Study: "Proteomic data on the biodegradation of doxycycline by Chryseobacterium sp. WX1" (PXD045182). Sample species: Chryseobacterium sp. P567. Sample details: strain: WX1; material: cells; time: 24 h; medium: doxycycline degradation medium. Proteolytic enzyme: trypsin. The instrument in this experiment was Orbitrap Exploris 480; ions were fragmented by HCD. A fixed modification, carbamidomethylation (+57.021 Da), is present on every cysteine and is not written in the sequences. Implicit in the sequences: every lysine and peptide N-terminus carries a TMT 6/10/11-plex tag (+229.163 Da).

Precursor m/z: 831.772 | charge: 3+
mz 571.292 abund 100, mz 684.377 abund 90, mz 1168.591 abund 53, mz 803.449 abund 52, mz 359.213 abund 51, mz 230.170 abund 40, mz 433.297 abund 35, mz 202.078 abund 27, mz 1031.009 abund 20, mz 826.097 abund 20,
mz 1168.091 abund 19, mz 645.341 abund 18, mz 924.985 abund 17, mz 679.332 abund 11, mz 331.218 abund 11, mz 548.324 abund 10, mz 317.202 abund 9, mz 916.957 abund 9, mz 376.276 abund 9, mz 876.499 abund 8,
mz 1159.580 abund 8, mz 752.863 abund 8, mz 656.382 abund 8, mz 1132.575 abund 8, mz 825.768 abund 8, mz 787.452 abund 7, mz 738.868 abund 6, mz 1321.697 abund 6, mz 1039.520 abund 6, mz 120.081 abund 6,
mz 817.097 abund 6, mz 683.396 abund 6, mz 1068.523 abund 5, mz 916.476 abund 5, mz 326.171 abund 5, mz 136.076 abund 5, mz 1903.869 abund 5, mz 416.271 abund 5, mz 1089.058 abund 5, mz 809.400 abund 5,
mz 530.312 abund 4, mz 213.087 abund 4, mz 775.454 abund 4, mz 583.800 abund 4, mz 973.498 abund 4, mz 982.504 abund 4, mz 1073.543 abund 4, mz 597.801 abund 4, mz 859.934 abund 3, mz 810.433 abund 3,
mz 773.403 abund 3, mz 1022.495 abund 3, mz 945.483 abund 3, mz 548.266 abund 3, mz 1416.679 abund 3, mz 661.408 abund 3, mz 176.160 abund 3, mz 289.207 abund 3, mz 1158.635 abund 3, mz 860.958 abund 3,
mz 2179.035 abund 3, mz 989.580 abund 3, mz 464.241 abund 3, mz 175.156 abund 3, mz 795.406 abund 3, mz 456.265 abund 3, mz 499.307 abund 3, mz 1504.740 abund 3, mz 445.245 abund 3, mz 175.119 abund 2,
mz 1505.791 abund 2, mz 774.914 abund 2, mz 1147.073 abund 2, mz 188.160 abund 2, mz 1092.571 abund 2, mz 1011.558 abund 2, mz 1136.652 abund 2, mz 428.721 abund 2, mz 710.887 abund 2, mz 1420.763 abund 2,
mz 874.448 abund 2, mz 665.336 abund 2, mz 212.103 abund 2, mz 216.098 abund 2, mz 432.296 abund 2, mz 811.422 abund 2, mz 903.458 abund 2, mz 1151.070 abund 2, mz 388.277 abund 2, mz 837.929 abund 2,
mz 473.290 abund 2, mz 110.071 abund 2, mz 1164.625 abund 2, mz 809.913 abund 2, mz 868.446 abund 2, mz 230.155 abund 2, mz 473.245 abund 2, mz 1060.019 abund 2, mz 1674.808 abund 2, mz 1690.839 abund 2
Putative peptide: no peptide assigned
Neutral mass: 2492.294 Da